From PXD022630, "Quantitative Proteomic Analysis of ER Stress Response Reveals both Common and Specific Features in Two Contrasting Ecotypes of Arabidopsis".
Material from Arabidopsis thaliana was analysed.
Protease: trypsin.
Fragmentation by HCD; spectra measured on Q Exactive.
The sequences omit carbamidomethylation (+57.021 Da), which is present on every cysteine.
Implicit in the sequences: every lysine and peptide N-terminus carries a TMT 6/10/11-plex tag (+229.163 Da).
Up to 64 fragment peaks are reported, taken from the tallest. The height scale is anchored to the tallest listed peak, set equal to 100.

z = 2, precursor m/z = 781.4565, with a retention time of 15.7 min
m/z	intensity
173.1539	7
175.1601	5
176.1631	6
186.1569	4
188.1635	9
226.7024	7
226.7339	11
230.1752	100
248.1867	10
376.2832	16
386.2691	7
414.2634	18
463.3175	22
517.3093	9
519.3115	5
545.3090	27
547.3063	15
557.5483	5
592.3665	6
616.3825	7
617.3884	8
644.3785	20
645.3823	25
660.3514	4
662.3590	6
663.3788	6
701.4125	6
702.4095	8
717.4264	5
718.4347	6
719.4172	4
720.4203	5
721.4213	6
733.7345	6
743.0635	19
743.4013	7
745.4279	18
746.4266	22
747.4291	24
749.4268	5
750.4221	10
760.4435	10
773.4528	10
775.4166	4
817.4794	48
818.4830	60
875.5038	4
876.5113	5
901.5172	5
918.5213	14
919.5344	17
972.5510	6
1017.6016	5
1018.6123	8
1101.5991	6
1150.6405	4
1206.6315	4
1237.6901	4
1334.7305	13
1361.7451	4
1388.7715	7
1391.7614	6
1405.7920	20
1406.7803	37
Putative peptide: PSMVTPGAESK
Match confidence: very likely
Modifications: only the fixed ones
Matched intensity: 44%
Bond coverage: 8 of 10
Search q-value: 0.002
Neutral mass: 1560.898 Da
Order not shown by the fragments: P1-S2, G7-A8
Peak assignments: [(230.1752, "whole tag"), (376.2832, "y1"), (386.2691, "a2"), (414.2634, "b2"), (463.3175, "y2"), (517.3093, "a3"), (545.3090, "b3"), (592.3665, "y3"), (616.3825, "a4"), (644.3785, "b4"), (645.3823, "y4-18"), (702.4095, "y5-18"), (717.4264, "a5"), (720.4203, "y5"), (745.4279, "b5"), (817.4794, "y6"), (918.5213, "y7"), (1017.6016, "y8")]